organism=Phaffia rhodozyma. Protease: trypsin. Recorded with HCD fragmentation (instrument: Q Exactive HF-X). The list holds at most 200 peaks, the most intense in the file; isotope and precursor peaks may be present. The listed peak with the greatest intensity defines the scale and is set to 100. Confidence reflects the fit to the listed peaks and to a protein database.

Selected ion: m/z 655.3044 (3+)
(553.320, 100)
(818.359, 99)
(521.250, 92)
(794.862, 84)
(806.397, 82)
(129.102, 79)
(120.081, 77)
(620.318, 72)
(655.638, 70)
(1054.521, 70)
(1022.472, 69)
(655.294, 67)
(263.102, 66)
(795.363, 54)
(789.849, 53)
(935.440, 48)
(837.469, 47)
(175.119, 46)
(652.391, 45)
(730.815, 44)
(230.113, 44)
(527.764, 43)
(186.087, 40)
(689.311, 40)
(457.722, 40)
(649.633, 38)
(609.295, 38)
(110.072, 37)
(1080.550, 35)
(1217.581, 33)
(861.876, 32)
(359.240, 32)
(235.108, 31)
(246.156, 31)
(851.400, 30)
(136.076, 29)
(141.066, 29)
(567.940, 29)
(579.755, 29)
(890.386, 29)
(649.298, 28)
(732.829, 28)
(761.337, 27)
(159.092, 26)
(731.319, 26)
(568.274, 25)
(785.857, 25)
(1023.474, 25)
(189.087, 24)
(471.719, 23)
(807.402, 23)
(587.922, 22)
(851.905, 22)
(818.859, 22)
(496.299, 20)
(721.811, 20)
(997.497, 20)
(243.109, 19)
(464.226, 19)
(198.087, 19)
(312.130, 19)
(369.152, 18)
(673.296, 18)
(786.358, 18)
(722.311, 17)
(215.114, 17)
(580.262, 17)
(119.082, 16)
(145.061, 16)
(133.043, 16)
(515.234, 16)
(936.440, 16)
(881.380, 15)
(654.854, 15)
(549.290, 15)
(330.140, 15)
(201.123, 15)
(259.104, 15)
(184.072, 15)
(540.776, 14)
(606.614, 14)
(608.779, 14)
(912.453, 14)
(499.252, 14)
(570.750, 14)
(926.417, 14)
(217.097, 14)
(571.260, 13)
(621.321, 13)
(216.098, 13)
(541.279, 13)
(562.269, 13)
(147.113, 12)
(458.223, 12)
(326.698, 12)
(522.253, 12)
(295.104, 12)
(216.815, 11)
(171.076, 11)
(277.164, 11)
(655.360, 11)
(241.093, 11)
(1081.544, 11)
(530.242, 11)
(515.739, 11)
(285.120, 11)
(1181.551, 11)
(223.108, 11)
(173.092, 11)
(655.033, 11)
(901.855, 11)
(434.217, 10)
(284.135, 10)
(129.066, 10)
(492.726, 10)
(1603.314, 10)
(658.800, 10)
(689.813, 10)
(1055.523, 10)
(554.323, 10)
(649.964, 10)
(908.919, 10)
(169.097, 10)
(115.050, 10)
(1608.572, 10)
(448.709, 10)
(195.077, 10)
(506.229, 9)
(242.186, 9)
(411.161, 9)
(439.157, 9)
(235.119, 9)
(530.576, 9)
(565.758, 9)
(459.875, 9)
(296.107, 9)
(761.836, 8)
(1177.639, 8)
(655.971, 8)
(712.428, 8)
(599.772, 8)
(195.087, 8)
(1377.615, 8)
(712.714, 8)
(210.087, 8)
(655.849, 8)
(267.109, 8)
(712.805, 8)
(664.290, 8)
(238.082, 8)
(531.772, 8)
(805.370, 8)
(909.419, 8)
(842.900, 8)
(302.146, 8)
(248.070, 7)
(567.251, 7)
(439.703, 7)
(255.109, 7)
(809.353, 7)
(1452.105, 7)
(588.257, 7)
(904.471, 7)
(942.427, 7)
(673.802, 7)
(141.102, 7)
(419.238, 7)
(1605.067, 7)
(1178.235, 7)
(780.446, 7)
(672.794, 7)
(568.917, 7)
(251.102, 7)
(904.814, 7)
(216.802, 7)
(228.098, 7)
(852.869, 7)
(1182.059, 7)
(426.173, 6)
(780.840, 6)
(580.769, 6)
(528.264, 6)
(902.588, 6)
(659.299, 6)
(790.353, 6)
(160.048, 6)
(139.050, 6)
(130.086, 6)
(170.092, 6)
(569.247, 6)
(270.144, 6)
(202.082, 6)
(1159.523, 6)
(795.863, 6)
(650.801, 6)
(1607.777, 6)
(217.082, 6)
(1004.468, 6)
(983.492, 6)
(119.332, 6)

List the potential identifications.
FDIKDEGHSEWVSC[+57.0215]VR [0.99]

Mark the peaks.
imm(H) (110.072); imm(F) (120.081); imm(C(cam)) (133.043); imm(W) (159.092); y1 (175.119); a2 (235.108); b2 (263.102); y5-NH3^2 (302.146); internal EGHS (411.161); y3 (434.217); internal DEGH (439.157); b8^2 (471.719); b9-H2O^2 (506.229); b9^2 (515.234); b9^2+i (515.739); y4 (521.250); y4+i (522.253); y13^3 (530.242); y13^3+i (530.576); y14^3 (567.940); y14^3+i (568.274); b10-H2O^2 (570.750); y9-H2O^2 (571.260); b10^2 (579.755); b10^2+i (580.262); b10^2+2i (580.769); y10-H2O^2 (599.772); y10^2 (608.779); y5 (620.318); y5+i (621.321); precursor-H2O^3 (649.298); precursor-NH3^3 (649.633); precursor-NH3^3+i (649.964); b11^2 (672.794); y11^2 (673.296); y11^2+i (673.802); y12-H2O^2 (721.811); y12-H2O^2+i (722.311); y12^2 (730.815); y12^2+i (731.319); y13-H2O^2 (785.857); y13-H2O^2+i (786.358); y13^2 (794.862); y13^2+i (795.363); y13^2+2i (795.863); b7 (805.370); y6 (806.397); y6+i (807.402); y14^2 (851.400); y14^2+i (851.905); y15^2 (908.919); y15^2+i (909.419); y7 (935.440); y7+i (936.440); b8 (942.427); y8-H2O (1004.468); y8 (1022.472); y8+i (1023.474); y9 (1159.523)
Likely co-fragmented peptide: GGAGSGGGSC[+57.0215]YGC[+57.0215]GQVGHLAR (3+), giving b2 (115.050); b3 (186.087); b4 (243.109); y2 (246.156); b5 (330.140); y3 (359.240); y4 (496.299); y5 (553.320); y6 (652.391); y7 (780.446); y8 (837.469); y9 (997.497); y10 (1054.521); y11 (1217.581); y12 (1377.615)